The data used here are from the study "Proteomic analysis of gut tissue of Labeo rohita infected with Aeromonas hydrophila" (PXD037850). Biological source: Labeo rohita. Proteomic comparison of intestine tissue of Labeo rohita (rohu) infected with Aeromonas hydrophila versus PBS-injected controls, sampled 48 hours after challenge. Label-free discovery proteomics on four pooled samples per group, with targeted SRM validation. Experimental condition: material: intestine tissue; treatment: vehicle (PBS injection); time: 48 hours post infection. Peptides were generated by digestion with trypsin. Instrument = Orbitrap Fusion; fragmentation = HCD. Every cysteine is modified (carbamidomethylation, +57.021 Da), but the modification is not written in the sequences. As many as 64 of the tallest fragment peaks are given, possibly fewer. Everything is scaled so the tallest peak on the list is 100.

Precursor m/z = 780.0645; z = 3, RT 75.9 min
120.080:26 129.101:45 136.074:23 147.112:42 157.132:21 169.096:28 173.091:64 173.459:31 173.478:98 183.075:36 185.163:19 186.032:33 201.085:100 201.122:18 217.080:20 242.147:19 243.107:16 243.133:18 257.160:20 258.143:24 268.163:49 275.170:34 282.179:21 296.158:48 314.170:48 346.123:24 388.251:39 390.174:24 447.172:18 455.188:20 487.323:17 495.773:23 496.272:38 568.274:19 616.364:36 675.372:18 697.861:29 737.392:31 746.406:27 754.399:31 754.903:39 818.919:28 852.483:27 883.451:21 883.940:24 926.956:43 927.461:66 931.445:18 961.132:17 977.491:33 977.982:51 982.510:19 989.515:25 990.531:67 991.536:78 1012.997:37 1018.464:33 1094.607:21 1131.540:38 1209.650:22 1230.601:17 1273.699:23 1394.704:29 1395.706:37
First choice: EAIATSEELGQDLEHVEVLQK
Match confidence: 0.99
Not ruled out: none in contention
Mods: none | Molecular formula: C100H164N26O38 | Calculated monoisotopic mass: 2337.1700 Da | Precursor mass error: +0.7 ppm | Bonds covered: 16 of 20 | Neutral mass: 2337.172 Da | Stretches of unproven order: E1-A2, G10-Q11, L13-E14, H15-V16
Annotated peaks:
129.101 → y1-H2O
147.112 → y1
173.091 → a2
183.075 → b2-H2O
201.085 → b2
257.160 → y2-H2O
258.143 → y2-NH3
275.170 → y2
296.158 → b3-H2O
314.170 → b3
346.123 → int SEE
388.251 → y3
447.172 → int TSEE
487.323 → y4
616.364 → y5
697.861 → y12²⁺
754.399 → y13²⁺
754.903 → y13²⁺ 13C
818.919 → y14²⁺
852.483 → y7
883.451 → y15²⁺
926.956 → y16²⁺
927.461 → y16²⁺ 13C
977.491 → y17²⁺
1012.997 → y18²⁺
1094.607 → y9
1209.650 → y10
1394.704 → y12
1395.706 → y12 13C